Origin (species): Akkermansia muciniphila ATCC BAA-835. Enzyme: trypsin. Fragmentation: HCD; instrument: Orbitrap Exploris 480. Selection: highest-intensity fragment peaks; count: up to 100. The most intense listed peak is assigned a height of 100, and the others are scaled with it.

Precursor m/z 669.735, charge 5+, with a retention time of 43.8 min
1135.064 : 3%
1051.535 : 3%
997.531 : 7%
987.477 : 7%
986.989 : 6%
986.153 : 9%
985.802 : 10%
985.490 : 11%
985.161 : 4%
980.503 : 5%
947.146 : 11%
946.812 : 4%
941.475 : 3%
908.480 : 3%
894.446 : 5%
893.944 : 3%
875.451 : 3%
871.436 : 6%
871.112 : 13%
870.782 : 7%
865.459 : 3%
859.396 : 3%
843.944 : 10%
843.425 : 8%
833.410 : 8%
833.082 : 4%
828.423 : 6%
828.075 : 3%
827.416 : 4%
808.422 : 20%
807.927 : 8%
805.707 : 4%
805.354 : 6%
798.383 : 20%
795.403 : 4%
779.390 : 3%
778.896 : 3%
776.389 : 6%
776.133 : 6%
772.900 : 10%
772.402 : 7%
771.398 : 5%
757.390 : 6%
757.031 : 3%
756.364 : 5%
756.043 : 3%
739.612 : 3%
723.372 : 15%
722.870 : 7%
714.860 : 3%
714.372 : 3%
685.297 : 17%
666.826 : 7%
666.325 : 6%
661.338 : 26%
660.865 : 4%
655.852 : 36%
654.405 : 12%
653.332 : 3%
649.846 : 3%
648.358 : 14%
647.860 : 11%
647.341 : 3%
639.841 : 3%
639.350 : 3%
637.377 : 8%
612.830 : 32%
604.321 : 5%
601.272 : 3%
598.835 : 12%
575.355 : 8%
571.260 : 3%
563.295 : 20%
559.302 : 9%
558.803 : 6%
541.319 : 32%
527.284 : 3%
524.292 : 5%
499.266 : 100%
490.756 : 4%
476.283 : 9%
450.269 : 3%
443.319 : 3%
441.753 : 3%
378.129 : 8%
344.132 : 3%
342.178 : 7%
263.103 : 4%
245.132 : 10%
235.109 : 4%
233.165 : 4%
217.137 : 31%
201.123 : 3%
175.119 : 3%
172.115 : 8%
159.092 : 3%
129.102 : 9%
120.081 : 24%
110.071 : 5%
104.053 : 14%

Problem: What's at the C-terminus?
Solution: Arginine (R)

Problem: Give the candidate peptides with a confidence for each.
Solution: MLFDDLLNNPAKWMVESRDEHDIVLTSR
Est. probability: 99%
Other possibilities: none in contention

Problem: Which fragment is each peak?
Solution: a2+ = 217.137 | imm. F = 120.081 | imm. M = 104.053 | y22+++ isotope = 871.112 | y25+++ isotope = 985.490 | y24+++ isotope = 947.146 | b2+ = 245.132 | y4+ = 476.283 | y21+++ isotope = 833.410 | y5+ = 575.355 | y22+++ = 870.782 | parent-NH3^5 = 666.325 | y16++ = 986.989 | y14++ = 828.423 | y15++ isotope = 894.446 | imm. H = 110.071 | y25+++ = 985.161 | y21+++ = 833.082 | y24+++ = 946.812 | y13++ isotope = 779.390 | y12++ = 714.372 | y19++ = 1135.064 | y15++ = 893.944 | y9-H2O+ = 1051.535 | y13++ = 778.896 | y23+++ = 908.480 | y1+ = 175.119 | imm. W = 159.092

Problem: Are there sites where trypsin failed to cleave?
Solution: Yes, 2: after K12 and R18.

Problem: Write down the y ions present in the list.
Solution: y1, y4, y5, y12, y13, y14, y15, y16, y19, y21, y22, y23, y24 and y25.

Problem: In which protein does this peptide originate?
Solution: ATP:guanido phosphotransferase (Amuc_0058, B2ULB5), residues 1 to 28.

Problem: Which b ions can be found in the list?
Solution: b2.